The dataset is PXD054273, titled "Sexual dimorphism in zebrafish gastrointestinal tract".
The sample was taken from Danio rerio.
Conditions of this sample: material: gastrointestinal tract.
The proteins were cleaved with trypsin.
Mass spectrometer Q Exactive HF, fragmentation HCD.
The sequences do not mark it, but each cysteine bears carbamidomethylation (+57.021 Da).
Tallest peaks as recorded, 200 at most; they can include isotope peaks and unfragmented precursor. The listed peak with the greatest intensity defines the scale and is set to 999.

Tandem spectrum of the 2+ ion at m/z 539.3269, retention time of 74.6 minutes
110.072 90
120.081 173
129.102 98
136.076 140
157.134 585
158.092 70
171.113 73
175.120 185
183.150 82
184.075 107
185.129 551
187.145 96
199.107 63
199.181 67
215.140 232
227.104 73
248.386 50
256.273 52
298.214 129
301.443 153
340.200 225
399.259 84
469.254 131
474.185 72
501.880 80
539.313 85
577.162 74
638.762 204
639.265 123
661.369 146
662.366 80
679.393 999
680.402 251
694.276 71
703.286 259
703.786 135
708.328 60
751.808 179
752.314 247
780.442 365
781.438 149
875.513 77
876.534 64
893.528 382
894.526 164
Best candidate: ALLTPIFFR
How sure: confident, 99%
Also possible: none found
PTMs: none; Chemical formula: C54H84N12O11; Calculated mass: 1076.6383 Da; Bond coverage: 5 of 8; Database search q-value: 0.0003; Source protein: Transmembrane protein 161A (tmem161a, Q0V947); Protein's organism: Danio rerio; Measured neutral mass: 1076.639 Da
Peaks accounted for: 679.39 y5, 157.13 a2, 185.13 b2, 893.53 y7, 780.44 y6, 680.40 y5+i, 215.14 internal LT, 340.20 y5^2, 175.12 y1, 120.08 F immonium, 894.53 y7+i, 469.25 y3, 298.21 b3, 187.15 internal LT-28, 399.26 b4, 875.51 y7-18, 171.11 internal TP-28, 158.09 y1-17, 199.11 internal TP